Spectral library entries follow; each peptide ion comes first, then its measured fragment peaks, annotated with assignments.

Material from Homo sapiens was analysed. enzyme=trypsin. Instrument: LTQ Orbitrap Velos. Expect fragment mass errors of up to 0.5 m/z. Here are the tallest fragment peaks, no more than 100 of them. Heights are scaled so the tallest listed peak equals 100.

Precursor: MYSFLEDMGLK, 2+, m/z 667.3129
    m_z=222.04 | h=3
    m_z=247.11 | h=2
    m_z=267.05 | h=20 | label=a2
    m_z=267.85 | h=3
    m_z=295.02 | h=23 | label=b2
    m_z=295.82 | h=3
    m_z=317.16 | h=6 | label=y3
    m_z=364.14 | h=2 | label=b3-H2O
    m_z=382.10 | h=10 | label=b3
    m_z=383.00 | h=2 | label=b3+i
    m_z=448.21 | h=9 | label=y4
    m_z=449.29 | h=2 | label=y4+i
    m_z=461.18 | h=2
    m_z=479.16 | h=1
    m_z=483.20 | h=3
    m_z=484.17 | h=1
    m_z=501.18 | h=3 | label=a4
    m_z=511.21 | h=17 | label=b4-H2O
    m_z=512.00 | h=6
    m_z=520.23 | h=3 | label=y9^2
    m_z=520.97 | h=1
    m_z=529.23 | h=3 | label=b4
    m_z=530.23 | h=2
    m_z=561.13 | h=1
    m_z=563.28 | h=15 | label=y5
    m_z=564.25 | h=2 | label=y5+i
    m_z=566.20 | h=1
    m_z=593.20 | h=1
    m_z=597.24 | h=1
    m_z=601.75 | h=7 | label=y10^2
    m_z=602.28 | h=2
    m_z=607.26 | h=2
    m_z=614.26 | h=3 | label=a5
    m_z=615.12 | h=1
    m_z=621.01 | h=1
    m_z=624.25 | h=5 | label=b5-H2O
    m_z=625.07 | h=2 | label=b5-H2O+i
    m_z=626.18 | h=1
    m_z=631.98 | h=1
    m_z=634.84 | h=11
    m_z=640.12 | h=1
    m_z=642.32 | h=17 | label=b5
    m_z=643.23 | h=7 | label=b5+i
    m_z=643.85 | h=2
    m_z=649.20 | h=4
    m_z=650.17 | h=7
    m_z=654.51 | h=1
    m_z=655.42 | h=1
    m_z=658.27 | h=80 | label=prec-H2O^2
    m_z=658.82 | h=37
    m_z=659.89 | h=1
    m_z=692.31 | h=36 | label=y6
    m_z=693.26 | h=9 | label=y6+i
    m_z=693.99 | h=1
    m_z=753.26 | h=2 | label=b6-H2O
    m_z=754.18 | h=1 | label=b6-H2O+i
    m_z=771.27 | h=8 | label=b6
    m_z=772.24 | h=3 | label=b6+i
    m_z=794.01 | h=1
    m_z=805.41 | h=28 | label=y7
    m_z=806.38 | h=13 | label=y7+i
    m_z=868.32 | h=1
    m_z=886.33 | h=6 | label=b7
    m_z=887.26 | h=2 | label=b7+i
    m_z=918.33 | h=1
    m_z=952.46 | h=22 | label=y8
    m_z=953.43 | h=11 | label=y8+i
    m_z=999.30 | h=2
    m_z=1017.39 | h=6 | label=b8
    m_z=1018.36 | h=2 | label=b8+i
    m_z=1021.43 | h=6 | label=y9-H2O
    m_z=1022.42 | h=3
    m_z=1039.48 | h=100 | label=y9
    m_z=1040.46 | h=45 | label=y9+i
    m_z=1041.03 | h=2
    m_z=1056.51 | h=1
    m_z=1074.36 | h=2
    m_z=1075.36 | h=1
    m_z=1169.48 | h=2
    m_z=1187.50 | h=11 | label=b10
    m_z=1188.43 | h=5 | label=b10+i
    m_z=1202.52 | h=7 | label=y10
    m_z=1203.51 | h=5 | label=y10+i
Estimated probability: 99%